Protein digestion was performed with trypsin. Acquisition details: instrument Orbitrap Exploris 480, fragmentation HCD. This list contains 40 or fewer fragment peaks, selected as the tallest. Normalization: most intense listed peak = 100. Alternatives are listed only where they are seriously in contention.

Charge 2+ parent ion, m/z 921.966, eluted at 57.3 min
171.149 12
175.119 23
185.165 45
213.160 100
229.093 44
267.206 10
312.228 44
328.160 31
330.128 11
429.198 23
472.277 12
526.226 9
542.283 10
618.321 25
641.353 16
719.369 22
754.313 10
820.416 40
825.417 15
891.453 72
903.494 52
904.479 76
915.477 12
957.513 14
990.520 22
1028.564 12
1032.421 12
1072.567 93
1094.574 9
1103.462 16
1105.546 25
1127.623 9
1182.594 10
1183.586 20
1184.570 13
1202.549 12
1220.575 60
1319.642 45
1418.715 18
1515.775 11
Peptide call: unknown